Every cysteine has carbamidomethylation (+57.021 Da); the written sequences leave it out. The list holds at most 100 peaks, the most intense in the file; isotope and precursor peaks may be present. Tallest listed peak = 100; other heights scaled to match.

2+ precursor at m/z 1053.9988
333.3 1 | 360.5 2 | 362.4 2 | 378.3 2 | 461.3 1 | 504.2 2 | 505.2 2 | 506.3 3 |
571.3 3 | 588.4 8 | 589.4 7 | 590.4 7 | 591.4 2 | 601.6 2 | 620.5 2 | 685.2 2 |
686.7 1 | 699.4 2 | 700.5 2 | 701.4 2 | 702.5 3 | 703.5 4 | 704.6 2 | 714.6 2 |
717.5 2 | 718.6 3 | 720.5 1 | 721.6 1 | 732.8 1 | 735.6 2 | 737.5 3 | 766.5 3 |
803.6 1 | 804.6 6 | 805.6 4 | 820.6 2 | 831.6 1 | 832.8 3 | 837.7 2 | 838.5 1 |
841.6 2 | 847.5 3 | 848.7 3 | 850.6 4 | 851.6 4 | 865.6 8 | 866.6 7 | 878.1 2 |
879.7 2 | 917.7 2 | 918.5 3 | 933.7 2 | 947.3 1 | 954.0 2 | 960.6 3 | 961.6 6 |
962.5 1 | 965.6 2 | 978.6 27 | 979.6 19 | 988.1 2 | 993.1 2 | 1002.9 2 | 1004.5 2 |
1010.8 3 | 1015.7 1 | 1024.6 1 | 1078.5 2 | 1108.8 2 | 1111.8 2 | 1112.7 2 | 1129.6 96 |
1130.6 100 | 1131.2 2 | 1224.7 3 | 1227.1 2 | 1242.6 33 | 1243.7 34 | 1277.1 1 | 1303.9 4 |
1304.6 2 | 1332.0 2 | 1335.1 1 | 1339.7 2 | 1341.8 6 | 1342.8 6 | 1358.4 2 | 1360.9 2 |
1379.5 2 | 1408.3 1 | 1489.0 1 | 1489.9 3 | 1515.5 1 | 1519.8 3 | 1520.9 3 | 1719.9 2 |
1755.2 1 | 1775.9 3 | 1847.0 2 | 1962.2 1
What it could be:
1. IFQDDFVIPDISEPGTWK, probability 99%
Mass error: -22.7 ppm | Matched intensity: 46% | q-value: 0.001 | Neutral mass: 2105.983 Da
Labelled peaks:
y5 588.4
y7 804.6
y8 917.7
y10 1129.6
y11 1242.6
y12 1341.8
b4 504.2
b6 766.5
b7 865.6
b8 978.6
b11 1303.9
b13 1519.8
y5-17 571.3
y10-17 1112.7
y11-18 1224.7
b7-18 847.5
b8-18 960.6
b8-17 961.6
y7 13C 805.6
b8-17 13C 962.5
b8 13C 979.6
y12 13C 1342.8
b13 13C 1520.9

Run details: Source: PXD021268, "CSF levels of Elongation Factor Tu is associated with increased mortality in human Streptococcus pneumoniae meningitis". The sample originates from Homo sapiens. Sample details: material: cerebrospinal fluid; clinical group: pneumococcal meningitis; time: hospital admission, before antibiotics. The proteins had been digested by trypsin. Spectra were acquired by CID fragmentation; the instrument was LTQ Orbitrap. MS2 resolution: low (0.5 m/z tolerance).